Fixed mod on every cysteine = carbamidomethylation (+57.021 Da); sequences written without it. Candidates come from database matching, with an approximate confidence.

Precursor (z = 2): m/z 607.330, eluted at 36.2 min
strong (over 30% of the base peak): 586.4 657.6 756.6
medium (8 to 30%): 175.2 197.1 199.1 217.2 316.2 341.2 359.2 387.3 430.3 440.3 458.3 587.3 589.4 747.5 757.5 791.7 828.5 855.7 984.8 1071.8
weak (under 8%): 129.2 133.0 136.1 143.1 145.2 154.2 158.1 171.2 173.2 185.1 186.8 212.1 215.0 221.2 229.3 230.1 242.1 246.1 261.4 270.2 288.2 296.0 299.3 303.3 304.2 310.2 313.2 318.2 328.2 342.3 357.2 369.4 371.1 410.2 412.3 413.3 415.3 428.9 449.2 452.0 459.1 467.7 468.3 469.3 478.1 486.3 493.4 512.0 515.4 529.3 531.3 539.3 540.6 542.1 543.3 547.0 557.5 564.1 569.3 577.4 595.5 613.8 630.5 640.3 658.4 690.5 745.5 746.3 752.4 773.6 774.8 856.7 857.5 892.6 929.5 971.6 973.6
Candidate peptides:
1) AASEVVAPTNVR: almost certain
Chemical formula: C51H88N16O18
Matched intensity: 49%
Cleavages seen: 7 of 11
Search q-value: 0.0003
Protein match: Uncharacterized protein DR_A0282 (DR_A0282, Q9RYM9)
Organism: Deinococcus radiodurans
Residues whose order the peaks leave open: P8-V11
Assignments:
756.6	y_7
586.4	y_5
657.6	y_6
855.7	y_8
359.2	b_4
458.3	b_5
587.3	y_5 13C
430.3	a_5
1071.8	y_10
757.5	y_7 13C
341.2	b_4-H2O
440.3	b_5-H2O
984.8	y_9
175.2	y_1
143.1	b_2
658.4	y_6 13C
557.5	b_6
539.3	b_6-H2O
856.7	y_8 13C

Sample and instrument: Proteins were cut into peptides with trypsin. Fragmentation by HCD. Fragment tolerance: 0.5 m/z.